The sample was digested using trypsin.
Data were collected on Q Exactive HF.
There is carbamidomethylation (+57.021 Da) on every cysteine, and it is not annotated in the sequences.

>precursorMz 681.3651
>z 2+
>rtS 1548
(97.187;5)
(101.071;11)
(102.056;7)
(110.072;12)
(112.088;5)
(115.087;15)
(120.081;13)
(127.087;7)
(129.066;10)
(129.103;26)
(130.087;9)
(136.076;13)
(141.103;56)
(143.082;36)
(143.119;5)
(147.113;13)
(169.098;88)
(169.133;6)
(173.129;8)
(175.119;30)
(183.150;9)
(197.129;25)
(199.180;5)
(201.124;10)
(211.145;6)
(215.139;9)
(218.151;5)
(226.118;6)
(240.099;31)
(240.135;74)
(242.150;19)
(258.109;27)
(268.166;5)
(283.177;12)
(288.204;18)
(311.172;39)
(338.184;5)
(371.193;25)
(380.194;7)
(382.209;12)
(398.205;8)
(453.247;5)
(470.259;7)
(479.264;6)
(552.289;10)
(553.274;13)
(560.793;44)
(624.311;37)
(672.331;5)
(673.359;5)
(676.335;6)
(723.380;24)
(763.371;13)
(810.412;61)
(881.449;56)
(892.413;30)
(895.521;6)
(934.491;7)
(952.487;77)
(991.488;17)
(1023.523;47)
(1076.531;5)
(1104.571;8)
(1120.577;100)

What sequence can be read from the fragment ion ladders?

Precursor m/z = 681.3651, charge = 2+, neutral mass = 1360.716 Da.

Reading from the C-terminal end, the y series starts at water plus a proton (19.018):
y1 175.119: +156.101 = R
y2 338.184: +163.065 = Y
y4 553.274: +215.090 = a gap that may be N + T, or Q + S (this step gives no order)
y5 624.311: +71.037 = A
y6 723.380: +99.069 = V
y7 810.412: +87.032 = S
y8 881.449: +71.037 = A
y9 952.487: +71.038 = A
y10 1023.523: +71.036 = A
y11 1120.577: +97.054 = P
The gap from the last y ion to the whole peptide (MH+) is 241.15, which corresponds to a gap that may be L/I + Q (this step gives no order)

Reading the b ions from the N-terminus, with a proton (1.007) as the start:
b2 143.082: +142.075 = tentatively A + A
b3 242.150: +99.068 = V

Reading, N- to C-terminus: (142.075 Da)VPAAASVA(215.090 Da)YR (unresolved stretches are given as masses).

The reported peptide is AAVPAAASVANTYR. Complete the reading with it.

142.075: AA, 142.074 by calculation
215.090: NT, 215.091 by calculation
Its calculated mass is 1360.710 Da, and the precursor gives 1360.716.

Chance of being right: 99%
Peaks accounted for: 1120.577 = y11; 169.098 = int PA; 952.487 = y9; 240.135 = int PAA; 810.412 = y7; 141.103 = int PA-CO; 881.449 = y8; 1023.523 = y10; 560.793 = y11^2+; 311.172 = int PAAA; 624.311 = y5; 143.082 = b2; 175.119 = y1; 197.129 = int VP; 723.380 = y6; 242.150 = b3; 115.087 = a2; 553.274 = y4; 136.076 = imm Y; 398.205 = int PAAAS; 169.133 = int VP-CO; 268.166 = int AVP; 338.184 = y2; 112.088 = imm R-NH3